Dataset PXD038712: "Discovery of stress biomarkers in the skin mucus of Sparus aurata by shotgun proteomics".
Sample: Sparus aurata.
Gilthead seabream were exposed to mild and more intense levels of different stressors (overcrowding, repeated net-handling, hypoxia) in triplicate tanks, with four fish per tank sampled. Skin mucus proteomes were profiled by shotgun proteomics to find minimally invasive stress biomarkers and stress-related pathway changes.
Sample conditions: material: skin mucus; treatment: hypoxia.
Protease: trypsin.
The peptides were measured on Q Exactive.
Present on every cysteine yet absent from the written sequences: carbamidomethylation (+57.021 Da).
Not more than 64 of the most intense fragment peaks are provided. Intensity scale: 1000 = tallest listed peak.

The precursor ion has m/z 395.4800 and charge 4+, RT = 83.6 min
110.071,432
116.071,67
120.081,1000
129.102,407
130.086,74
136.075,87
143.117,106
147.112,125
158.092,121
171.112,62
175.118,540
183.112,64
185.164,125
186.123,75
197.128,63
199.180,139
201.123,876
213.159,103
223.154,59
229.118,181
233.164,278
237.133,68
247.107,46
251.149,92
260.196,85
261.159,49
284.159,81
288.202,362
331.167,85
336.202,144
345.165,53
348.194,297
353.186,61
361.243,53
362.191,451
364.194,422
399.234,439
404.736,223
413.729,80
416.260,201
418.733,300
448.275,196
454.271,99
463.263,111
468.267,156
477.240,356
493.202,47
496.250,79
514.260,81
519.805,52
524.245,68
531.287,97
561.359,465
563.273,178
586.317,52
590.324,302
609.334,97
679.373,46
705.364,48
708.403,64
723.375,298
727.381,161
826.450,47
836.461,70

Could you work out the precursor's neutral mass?
Neutral mass = 4 × (m/z − 1.00728) = 1577.891 Da.

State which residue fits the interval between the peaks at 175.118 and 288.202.
The residue matching the gap of 113.084 is leucine or isoleucine (L/I), residue mass 113.084.

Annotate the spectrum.
b3-H2O^2	120.08
internal LD-CO	201.12
y1	175.12
b7^2	362.19
y3-NH3	399.23
H immonium	110.07
y2	288.20
b8^2	418.73
b7	723.38
y3	416.26
internal LD	229.12
b9^2	468.27
internal LV-CO	185.16
y1-NH3	158.09
internal LV	213.16
y4	531.29
internal HL	251.15
y4-NH3	514.26
internal GK	186.12
b8	836.46
b7-H2O^2	353.19
internal HL-CO	223.15
b6	586.32
b7-H2O	705.36

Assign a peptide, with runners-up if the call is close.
{"AGKLESHLVLDQLR": "99%"}

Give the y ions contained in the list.
y1, y2, y3 and y4.

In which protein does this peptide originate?
Myosin-9 (MYH9, A0A671YDP7), residues 706 to 719.

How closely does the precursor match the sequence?
The error is +1.2 ppm, given a calculated m/z of 395.4795.

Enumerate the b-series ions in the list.
b6, b7, b8 and b9.